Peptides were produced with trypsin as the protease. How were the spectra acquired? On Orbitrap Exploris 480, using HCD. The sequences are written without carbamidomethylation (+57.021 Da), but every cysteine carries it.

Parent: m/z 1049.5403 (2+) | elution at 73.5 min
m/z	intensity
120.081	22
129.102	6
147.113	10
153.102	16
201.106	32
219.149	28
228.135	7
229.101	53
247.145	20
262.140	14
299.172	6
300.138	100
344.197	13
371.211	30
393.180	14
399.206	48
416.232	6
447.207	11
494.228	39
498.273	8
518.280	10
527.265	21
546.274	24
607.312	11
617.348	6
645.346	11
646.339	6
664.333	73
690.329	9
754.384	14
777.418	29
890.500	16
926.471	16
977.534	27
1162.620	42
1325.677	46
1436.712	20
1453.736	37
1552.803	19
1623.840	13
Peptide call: VFPMAVQYNASLIGLTMDK (99%)
Molecular formula: C95H152N22O27S2
Calculated mass: 2097.0639 Da
Mass error: +1.0 ppm
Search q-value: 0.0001
Observed mass: 2097.066 Da
Peak annotations: [(300.138, "internal PMA"), (664.333, "y6"), (229.101, "internal PM"), (399.206, "internal PMAV"), (1325.677, "y12"), (1162.620, "y11"), (494.228, "y4"), (1453.736, "y13"), (201.106, "internal PM-CO"), (777.418, "y7"), (219.149, "a2"), (977.534, "y9"), (546.274, "b5"), (120.081, "F immonium"), (527.265, "internal PMAVQ"), (247.145, "b2"), (1436.712, "y13-NH3"), (1552.803, "y14"), (890.500, "y8"), (926.471, "y17++"), (262.140, "y2"), (393.180, "y3"), (344.197, "b3"), (1623.840, "y15"), (607.312, "y5"), (645.346, "b6"), (447.207, "internal FPMA"), (147.113, "y1"), (518.280, "a5"), (690.329, "internal PMAVQY"), (228.135, "internal VQ"), (129.102, "y1-H2O"), (299.172, "internal AVQ"), (617.348, "a6")]